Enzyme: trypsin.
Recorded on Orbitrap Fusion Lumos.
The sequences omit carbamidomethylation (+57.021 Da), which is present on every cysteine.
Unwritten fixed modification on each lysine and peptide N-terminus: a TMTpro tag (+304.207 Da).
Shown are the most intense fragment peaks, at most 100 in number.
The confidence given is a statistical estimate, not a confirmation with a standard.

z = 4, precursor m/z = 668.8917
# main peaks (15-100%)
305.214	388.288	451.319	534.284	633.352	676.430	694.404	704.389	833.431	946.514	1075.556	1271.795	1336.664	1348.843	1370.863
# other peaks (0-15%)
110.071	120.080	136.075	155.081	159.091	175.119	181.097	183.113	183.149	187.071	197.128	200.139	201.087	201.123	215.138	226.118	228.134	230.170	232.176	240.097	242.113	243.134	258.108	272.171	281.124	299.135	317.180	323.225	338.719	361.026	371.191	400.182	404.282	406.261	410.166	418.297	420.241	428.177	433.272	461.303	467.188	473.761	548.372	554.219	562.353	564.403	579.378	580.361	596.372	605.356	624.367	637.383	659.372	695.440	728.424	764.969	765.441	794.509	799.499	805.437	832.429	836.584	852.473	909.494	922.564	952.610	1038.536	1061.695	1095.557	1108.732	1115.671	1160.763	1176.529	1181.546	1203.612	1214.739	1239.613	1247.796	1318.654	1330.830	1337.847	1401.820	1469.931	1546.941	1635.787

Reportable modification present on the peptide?
The answer is no.

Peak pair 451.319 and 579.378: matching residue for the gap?
gap=128.059; residue=glutamine (Q); residue mass=128.059

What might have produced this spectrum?
DNVAELEQVVYKPQK
ID confidence: 0.99

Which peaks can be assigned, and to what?
y1 451.319, y2 579.378, y3 676.430, y3++ 338.719, y4 1108.732, y5 1271.795, y6 1370.863, y7 1469.931, y8++ 799.499, b1 420.241, b2 534.284, b3 633.352, b4 704.389, b5 833.431, b6 946.514, b7 1075.556, b8 1203.612, y2-NH3 562.353, a3 605.356, a5 805.437, QV-CO internal 200.139, AE internal 201.087, EL-CO internal 215.138, PQ internal 226.118, QV internal 228.134, EQ-H2O internal 240.097, EL internal 243.134, EQ internal 258.108, LEQ internal 371.191, YK internal 596.372, VYK internal 695.440, VVYK internal 794.509, imm. Y 136.075, whole tag 305.214